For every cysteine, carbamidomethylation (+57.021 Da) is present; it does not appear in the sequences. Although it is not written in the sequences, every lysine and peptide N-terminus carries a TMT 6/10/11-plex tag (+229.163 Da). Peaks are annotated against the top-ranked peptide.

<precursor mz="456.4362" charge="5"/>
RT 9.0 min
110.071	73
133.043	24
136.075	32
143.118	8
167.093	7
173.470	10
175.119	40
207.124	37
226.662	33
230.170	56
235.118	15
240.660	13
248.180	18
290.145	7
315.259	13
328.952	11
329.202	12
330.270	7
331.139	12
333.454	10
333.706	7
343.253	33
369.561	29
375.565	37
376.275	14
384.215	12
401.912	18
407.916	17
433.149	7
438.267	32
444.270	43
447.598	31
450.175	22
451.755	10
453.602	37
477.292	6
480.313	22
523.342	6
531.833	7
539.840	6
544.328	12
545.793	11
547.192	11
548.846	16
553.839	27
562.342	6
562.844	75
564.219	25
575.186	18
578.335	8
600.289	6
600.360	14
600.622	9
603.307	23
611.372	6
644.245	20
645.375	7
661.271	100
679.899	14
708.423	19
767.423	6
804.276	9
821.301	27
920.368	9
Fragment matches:
y5 661.27
b6 2+ 562.84
Imm-H 110.07
whole tag 230.17
y1 175.12
b8 3+ 453.60
internal PH-CO 207.12
b6 3+ 375.57
b1 343.25
y6 821.30
b6-H2O 2+ 553.84
y4 564.22
Imm-C(cam) 133.04
b2 480.31
y3 450.18
y5-NH3 644.25
b7 3+ 407.92
internal PH 235.12
b8 2+ 679.90
a1 315.26
b2 2+ 240.66
b5 2+ 384.22
internal GEK 544.33
y5 2+ 331.14
y4-NH3 547.19
y13 3+ iso1 600.62
y7 920.37
y6-NH3 804.28
y3-NH3 433.15
internal TGEK 645.38
y2 290.15
b5 767.42
y13 3+ 600.29
b7 2+ 611.37
Proposed peptide: LHTGEKPHVCPNCDR - almost certain
Mods: only the fixed ones
Theoretical neutral mass: 2277.1512 Da
Matched intensity: 64%
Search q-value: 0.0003
From protein: C2H2-type domain-containing protein (CTHT_0009320, G0S0A4)
Residues: 239-253
Taxon: Chaetomium thermophilum

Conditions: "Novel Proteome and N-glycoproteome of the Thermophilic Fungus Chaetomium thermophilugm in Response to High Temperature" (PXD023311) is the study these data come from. Source species: Thermochaetoides thermophila. Sample conditions: strain: CGMCC 3.17990; material: mycelium; medium: CCM medium; time: 3 days growth; temperature: 30, 50 and 55 °C mixed in one TMT set; fraction: 7. The proteins had been digested by trypsin. Peptides were fragmented with HCD and the spectra were recorded on Q Exactive Plus.